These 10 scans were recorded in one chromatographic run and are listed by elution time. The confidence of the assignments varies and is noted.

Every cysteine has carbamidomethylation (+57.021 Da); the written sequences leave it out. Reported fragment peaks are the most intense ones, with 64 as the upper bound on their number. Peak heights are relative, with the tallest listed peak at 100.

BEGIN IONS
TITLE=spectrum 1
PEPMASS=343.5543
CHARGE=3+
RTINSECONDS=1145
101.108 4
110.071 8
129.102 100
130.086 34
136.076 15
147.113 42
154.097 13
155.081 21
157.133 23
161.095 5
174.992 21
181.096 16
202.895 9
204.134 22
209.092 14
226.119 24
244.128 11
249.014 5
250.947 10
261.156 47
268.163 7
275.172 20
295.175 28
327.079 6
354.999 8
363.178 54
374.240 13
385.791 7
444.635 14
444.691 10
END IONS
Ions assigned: 147.113: y1 +K | 204.134: y2 +G | 275.172: y3 +A | 374.240: y4 +V | 129.102: y1-H2O | 130.086: y1-NH3 | 101.108: a1
Leading candidate: KVALKDVAGK (prob. 90%)
PTMs: none; Share of listed intensity explained: 39%

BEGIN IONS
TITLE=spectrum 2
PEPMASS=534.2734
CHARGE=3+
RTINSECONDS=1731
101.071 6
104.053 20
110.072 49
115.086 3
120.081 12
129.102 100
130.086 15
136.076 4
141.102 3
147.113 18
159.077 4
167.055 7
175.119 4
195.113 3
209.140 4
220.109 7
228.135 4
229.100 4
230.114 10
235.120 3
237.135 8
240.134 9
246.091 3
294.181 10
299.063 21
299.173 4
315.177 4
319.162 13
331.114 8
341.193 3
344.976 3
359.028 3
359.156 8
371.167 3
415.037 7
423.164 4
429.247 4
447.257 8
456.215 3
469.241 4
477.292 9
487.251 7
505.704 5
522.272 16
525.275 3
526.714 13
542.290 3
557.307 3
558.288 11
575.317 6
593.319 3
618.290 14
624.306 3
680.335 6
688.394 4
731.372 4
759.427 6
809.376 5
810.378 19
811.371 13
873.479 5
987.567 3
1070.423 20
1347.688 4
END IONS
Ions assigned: nothing assigned
Leading candidate: unknown

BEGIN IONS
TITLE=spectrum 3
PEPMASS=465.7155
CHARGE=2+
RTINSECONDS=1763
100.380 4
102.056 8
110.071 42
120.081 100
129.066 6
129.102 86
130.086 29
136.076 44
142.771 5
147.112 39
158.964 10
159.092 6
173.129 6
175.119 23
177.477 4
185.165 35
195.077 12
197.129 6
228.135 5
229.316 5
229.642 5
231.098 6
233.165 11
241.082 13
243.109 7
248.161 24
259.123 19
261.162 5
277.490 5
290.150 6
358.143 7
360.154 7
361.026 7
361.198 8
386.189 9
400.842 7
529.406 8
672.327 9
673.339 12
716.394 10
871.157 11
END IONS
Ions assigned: nothing assigned
Leading candidate: no confident match

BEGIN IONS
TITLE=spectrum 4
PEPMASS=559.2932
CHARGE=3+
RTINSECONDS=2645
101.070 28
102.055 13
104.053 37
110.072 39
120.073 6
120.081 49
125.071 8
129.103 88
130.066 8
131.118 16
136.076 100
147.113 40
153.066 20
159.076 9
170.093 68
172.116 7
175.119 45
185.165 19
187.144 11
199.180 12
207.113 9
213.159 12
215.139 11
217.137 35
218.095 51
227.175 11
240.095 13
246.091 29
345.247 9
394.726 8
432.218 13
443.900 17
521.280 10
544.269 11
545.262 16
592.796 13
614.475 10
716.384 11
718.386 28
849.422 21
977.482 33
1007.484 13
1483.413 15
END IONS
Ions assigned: 175.119: y1 +R | 432.218: y3 +QE | 718.386: y6 +TGK | 849.422: y7 +M | 977.482: y8 +Q | 521.280: y13 3+ | 246.091: b2 +NM | 544.269: y9-H2O 2+ | 218.095: a2 | 101.070: Imm-Q | 102.055: Imm-E | 104.053: Imm-M
Leading candidate: NMLVLQQMTGKQER (prob. 90%)
PTMs: none; Share of listed intensity explained: 31%

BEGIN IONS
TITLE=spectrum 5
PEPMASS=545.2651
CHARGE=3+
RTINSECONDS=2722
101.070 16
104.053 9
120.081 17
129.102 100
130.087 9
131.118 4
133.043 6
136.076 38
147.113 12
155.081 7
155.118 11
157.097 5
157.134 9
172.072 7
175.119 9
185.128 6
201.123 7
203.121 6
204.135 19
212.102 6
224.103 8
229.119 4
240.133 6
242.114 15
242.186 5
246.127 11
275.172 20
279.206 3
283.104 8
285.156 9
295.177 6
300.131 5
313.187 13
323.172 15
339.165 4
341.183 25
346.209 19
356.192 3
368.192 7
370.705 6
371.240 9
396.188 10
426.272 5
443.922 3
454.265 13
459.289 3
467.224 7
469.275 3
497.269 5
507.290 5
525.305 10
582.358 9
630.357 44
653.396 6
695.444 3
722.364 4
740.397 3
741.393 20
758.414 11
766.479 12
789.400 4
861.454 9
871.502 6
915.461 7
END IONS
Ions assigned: nothing assigned
Leading candidate: unknown

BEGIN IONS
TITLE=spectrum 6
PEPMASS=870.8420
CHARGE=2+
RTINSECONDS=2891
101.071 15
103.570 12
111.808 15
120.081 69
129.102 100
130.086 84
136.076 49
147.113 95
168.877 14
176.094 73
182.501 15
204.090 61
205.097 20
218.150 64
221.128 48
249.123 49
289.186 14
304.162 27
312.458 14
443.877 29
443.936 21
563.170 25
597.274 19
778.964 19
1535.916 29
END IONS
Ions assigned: nothing assigned
Leading candidate: unidentified

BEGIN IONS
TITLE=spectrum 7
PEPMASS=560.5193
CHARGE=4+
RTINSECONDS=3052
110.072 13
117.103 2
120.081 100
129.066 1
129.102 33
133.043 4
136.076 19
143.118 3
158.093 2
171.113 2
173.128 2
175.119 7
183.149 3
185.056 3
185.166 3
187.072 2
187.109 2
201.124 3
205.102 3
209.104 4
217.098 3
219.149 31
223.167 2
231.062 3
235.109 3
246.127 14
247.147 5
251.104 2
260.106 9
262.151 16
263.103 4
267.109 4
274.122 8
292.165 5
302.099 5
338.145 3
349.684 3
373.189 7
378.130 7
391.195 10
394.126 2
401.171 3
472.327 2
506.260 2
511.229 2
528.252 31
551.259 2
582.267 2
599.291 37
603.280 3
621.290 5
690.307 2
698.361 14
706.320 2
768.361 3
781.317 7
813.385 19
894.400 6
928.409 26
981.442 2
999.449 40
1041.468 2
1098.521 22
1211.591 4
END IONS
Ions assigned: nothing assigned
Leading candidate: not identified
A peptide near this m/z would explain some peaks: VFDDYKVCIVADDVAHESR/4 at m/z 560.27, with 175.119: y1 | 262.151: y2 | 391.195: y3 | 528.252: y4 | 599.291: y5 | 698.361: y6 | 768.361: b6 | 813.385: y7 | 928.409: y8 | 999.449: y9 | 1098.521: y10

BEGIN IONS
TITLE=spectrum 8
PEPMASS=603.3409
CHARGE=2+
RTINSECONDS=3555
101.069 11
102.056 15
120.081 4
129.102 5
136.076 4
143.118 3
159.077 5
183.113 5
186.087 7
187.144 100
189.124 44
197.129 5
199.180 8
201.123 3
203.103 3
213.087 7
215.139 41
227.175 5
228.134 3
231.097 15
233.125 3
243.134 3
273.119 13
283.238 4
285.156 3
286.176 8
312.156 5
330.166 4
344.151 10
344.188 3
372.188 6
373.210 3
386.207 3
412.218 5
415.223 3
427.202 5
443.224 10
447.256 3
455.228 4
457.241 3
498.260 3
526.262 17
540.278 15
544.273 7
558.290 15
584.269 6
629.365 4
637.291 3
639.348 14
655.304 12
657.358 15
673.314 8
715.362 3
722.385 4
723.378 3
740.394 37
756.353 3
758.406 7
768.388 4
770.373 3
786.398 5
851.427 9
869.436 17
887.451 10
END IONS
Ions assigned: nothing assigned
Leading candidate: none found

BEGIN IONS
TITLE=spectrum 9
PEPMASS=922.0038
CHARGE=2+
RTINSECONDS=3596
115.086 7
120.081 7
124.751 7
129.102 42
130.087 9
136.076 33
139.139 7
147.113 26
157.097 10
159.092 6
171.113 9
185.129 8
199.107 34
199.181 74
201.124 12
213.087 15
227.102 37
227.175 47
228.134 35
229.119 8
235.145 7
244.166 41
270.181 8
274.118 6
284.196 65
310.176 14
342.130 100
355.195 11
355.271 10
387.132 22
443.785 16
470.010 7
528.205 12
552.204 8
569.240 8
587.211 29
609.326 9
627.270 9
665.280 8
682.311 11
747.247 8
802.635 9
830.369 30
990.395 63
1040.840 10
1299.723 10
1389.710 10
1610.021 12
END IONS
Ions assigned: 147.113: y1 +K | 310.176: y2 +Y | 609.326: y5 +LAD | 1389.710: y13 | 227.175: b2 +II | 284.196: b3 +G | 129.102: y1-H2O | 130.087: y1-NH3 | 199.181: a2 | 228.134: GVA internal | 270.181: IGV internal | 136.076: Imm-Y
Leading candidate: IIGVAPDANGNIVLADYK (prob. 90%)
PTMs: none; Share of listed intensity explained: 38%

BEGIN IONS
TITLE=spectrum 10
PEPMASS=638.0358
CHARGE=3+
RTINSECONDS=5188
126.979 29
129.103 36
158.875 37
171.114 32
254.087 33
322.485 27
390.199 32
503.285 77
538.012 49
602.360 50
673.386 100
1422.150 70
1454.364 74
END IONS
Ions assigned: 390.199: y3 +NEK | 503.285: y4 +L | 602.360: y5 +V | 673.386: y6 +A | 129.103: y1-H2O | 171.114: AV internal
Leading candidate: KTANWILAEVLAVLNEK (prob. 90%)
PTMs: none; Share of listed intensity explained: 51%

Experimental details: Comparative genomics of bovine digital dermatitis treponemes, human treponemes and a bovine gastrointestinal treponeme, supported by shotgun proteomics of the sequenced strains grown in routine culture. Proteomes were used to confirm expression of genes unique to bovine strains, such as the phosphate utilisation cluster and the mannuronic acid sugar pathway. Conditions of this sample: material: cell pellet. The proteins underwent trypsin digestion. Acquisition instrument: Q Exactive.